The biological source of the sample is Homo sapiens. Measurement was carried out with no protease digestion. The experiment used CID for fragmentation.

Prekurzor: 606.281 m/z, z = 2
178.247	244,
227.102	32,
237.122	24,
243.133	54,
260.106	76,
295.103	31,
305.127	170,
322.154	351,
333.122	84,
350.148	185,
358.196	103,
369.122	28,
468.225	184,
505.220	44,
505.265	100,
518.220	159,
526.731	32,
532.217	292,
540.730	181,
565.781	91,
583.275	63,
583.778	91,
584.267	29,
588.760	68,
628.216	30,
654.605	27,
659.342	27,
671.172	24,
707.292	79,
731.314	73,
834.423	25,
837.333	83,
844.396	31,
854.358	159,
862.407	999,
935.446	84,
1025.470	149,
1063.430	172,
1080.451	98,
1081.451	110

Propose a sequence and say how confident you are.
#1 WYGYHFPEL (prob. 99%)

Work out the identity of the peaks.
{"y3": 358.196, "y4": 505.265, "y7": 862.407, "y8": 1025.470, "b2": 350.148, "b5": 707.292, "b6": 854.358, "b8": 1080.451, "b8^2+": 540.730, "y2-18": 243.133, "y7-18": 844.396, "a2": 322.154, "PE internal": 227.102, "GYHF internal": 505.220, "b8 13C": 1081.451}

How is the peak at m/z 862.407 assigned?
The peak at m/z 862.407 belongs to y7, i.e. the last 7 residues (GYHFPEL), charge 1+.

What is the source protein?
Nucleolar protein 56 (NOP56, O00567), residues 192 to 200.